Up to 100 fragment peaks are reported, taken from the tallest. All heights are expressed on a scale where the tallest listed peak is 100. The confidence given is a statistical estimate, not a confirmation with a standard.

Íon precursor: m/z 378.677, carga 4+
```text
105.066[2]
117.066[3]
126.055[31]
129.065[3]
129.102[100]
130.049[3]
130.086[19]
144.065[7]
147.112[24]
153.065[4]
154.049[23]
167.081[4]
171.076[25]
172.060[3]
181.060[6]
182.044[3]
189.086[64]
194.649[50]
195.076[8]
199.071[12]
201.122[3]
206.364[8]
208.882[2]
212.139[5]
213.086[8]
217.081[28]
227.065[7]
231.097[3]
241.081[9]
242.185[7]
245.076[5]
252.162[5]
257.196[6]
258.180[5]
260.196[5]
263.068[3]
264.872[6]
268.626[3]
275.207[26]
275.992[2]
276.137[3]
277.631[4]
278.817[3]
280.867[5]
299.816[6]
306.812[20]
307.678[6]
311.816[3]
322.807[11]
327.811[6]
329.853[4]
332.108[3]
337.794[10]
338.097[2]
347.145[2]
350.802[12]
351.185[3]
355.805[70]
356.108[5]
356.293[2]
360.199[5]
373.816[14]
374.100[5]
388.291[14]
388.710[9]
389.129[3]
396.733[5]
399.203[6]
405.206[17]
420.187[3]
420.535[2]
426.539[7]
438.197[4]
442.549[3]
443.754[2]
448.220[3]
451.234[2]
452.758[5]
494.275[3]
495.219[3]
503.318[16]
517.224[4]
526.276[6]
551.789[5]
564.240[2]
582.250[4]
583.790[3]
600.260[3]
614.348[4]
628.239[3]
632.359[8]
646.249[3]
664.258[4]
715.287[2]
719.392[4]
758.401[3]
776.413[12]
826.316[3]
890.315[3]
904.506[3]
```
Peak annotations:
mz,ion
129.102,y1-H2O
130.086,y1-NH3
147.112,y1
189.086,a2
194.649,y3++
199.071,b2-H2O
217.081,b2
252.162,y4++
257.196,y2-H2O
258.180,y2-NH3
275.207,y2
307.678,y5-H2O++
332.108,internal-SED
351.185,y9+++
360.199,y6++
388.291,y3
388.710,y7++
389.129,internal-GSED
420.187,internal-M(ox)KGS
443.754,y8-H2O++
452.758,y8++
494.275,y9-CH4SO++
503.318,y4
526.276,y9++
551.789,y10-CH4SO++
583.790,y10++
614.348,y5-H2O
632.359,y5
719.392,y6
758.401,y7-H2O
776.413,y7
904.506,y8
Top hit: SEEDM(ox)KGSEDLKK
How sure: 99%
Alternative assignments: none close
Mods: oxidation on M5; Elemental formula: C60H102N16O27S; Calculated monoisotopic mass: 1510.6821 Da; Matched intensity: 49%; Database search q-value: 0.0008; Protein match: Myoglobin (Mb, P04247); Location: 52-64; Species: Mus musculus; Measured neutral mass: 1510.679 Da; Stretches of unproven order: S1-E2

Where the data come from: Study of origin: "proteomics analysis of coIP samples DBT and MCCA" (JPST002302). The biological material was derived from Mus musculus. Conditions of this sample: treatment: anti-MCCA antibody pull-down. Proteins were proteolysed with trypsin. Peptides were fragmented with HCD and the spectra were recorded on Q Exactive.